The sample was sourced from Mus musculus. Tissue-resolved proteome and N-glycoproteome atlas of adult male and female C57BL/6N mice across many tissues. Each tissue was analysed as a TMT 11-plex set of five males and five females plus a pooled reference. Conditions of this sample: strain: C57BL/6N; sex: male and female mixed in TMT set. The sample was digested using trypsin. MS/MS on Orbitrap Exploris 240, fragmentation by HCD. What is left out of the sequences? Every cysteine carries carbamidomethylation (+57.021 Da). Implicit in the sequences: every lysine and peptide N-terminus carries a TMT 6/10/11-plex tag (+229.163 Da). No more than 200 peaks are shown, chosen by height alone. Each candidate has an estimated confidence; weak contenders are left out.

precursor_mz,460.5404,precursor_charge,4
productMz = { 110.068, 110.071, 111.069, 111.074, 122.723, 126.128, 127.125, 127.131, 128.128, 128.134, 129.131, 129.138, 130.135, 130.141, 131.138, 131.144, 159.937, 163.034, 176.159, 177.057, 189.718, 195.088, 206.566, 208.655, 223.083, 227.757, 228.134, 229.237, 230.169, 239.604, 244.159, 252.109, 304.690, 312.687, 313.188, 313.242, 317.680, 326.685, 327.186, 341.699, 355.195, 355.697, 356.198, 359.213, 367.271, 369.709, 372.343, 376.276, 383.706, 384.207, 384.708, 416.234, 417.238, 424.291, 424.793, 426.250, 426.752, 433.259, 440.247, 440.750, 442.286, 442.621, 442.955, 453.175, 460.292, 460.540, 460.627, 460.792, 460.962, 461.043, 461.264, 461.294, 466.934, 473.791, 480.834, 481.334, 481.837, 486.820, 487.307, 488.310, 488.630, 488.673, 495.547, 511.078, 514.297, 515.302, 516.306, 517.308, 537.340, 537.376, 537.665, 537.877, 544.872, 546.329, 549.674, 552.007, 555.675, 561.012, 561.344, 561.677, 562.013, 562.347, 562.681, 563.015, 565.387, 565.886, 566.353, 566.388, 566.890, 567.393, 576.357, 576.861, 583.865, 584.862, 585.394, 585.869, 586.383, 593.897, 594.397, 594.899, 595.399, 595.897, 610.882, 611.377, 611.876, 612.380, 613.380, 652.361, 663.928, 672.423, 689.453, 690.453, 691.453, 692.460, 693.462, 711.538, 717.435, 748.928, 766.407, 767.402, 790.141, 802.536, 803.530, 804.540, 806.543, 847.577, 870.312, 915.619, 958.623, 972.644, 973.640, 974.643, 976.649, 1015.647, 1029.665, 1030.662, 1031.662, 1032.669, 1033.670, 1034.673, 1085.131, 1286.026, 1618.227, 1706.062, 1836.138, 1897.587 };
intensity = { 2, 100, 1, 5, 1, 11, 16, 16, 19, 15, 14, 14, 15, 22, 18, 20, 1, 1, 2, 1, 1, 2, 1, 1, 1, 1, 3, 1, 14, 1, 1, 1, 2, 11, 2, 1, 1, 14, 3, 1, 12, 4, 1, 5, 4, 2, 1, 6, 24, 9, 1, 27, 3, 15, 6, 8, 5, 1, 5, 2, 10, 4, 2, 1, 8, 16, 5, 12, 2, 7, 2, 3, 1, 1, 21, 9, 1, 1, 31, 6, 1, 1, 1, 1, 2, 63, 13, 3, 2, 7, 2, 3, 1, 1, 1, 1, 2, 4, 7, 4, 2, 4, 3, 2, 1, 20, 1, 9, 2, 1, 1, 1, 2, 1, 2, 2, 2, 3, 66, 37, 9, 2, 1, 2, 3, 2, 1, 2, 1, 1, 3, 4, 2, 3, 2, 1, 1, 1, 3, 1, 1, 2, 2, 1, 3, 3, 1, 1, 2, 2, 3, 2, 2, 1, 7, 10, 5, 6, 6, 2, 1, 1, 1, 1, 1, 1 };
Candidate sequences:
1) EGVHGGLINKK: 99%
Modifications: only the fixed ones
Molecular formula: C74[13C]12H146N19[15N]3O21
Calculated monoisotopic mass: 1838.1347 Da
Matched intensity: 78%
Bonds covered: 10 of 10
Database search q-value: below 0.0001
Organism: Mus musculus
Residues the ladder does not order: none
Marked peaks: immonium H at 110.071; immonium H iso1 at 111.074; reporter ion at 126.128; reporter ion at 127.125; reporter ion at 127.131; reporter ion at 128.128; reporter ion at 128.134; reporter ion at 129.131; reporter ion at 129.138; reporter ion at 130.135; reporter ion at 130.141; reporter ion at 131.138; reporter ion at 131.144; internal-HG at 195.088; internal-IN at 228.134; cleaved tag at 230.169; internal-HGG at 252.109; b4-H2O++ at 317.680; b4++ at 326.685; b4++ iso1 at 327.186; b5++ at 355.195; b5++ iso1 at 355.697; b5++ iso2 at 356.198; b1 at 359.213; y2++ at 367.271; y1 at 376.276; b6++ at 383.706; b6++ iso1 at 384.207; b6++ iso2 at 384.708; b2 at 416.234; b2 iso1 at 417.238; y3++ at 424.291; y3++ iso1 at 424.793; b7++ at 440.247; b7++ iso1 at 440.750; y8+++ at 442.286; y8+++ iso1 at 442.621; y8+++ iso2 at 442.955; p++++ at 460.540; p++++ iso1 at 460.792; p++++ iso2 at 461.043; p++++ iso3 at 461.294; y4++ at 480.834; y4++ iso1 at 481.334; y4++ iso2 at 481.837; a3 at 487.307; a3 iso1 at 488.310; b10+++ at 488.630; b3 at 515.302; b3 iso1 at 516.306; b3 iso2 at 517.308; y5++ at 537.376; y5++ iso1 at 537.877; y6++ at 565.886; y6++ iso1 at 566.388; y6++ iso2 at 566.890; y6++ iso3 at 567.393; internal-INK at 585.394; y7++ at 594.397; y7++ iso1 at 594.899; y7++ iso2 at 595.399; y7++ iso3 at 595.897; b4 at 652.361; b6 at 766.407; y3 at 847.577